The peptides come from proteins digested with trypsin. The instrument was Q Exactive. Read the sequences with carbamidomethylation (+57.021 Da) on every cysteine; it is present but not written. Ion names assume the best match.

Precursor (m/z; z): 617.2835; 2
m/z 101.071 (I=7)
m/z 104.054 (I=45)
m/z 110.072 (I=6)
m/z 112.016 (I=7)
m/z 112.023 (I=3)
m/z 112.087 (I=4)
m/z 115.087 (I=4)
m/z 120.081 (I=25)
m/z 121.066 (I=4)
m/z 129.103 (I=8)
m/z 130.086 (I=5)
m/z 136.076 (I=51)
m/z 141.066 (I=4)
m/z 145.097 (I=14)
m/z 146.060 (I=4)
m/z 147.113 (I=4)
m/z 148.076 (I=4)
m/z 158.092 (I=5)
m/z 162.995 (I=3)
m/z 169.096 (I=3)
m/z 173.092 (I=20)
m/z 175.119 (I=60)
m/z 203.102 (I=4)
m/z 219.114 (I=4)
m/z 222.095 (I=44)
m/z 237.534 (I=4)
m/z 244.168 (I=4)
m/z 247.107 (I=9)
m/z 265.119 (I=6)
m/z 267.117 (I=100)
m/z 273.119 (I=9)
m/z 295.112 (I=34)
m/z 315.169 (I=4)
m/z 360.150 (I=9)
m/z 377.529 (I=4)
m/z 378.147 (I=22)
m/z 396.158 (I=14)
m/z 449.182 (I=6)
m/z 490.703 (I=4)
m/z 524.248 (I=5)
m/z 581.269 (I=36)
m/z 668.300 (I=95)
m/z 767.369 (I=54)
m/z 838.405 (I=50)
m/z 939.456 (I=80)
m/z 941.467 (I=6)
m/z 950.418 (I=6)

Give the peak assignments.
Imm-M at 104.05; Imm-R-NH3 at 112.09; Imm-F at 120.08; Imm-Y at 136.08; int TA-CO at 145.10; y1-NH3+ at 158.09; int TA at 173.09; y1+ at 175.12; int YT-H2O at 247.11; int YT at 265.12; a2+ at 267.12; y2-NH3+ at 273.12; b2+ at 295.11; int AVSG at 315.17; y3-NH3+ at 360.15; b3-H2O+ at 378.15; b3+ at 396.16; b4-H2O+ at 449.18; y4+ at 524.25; y5+ at 581.27; y6+ at 668.30; y7+ at 767.37; y8+ at 838.41; y9+ at 939.46

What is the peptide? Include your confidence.
1) MYTAVSGFSDR [very high, 99%]

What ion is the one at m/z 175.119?
That's y1+ at m/z 175.119, in other words the last residue (R), charge 1+.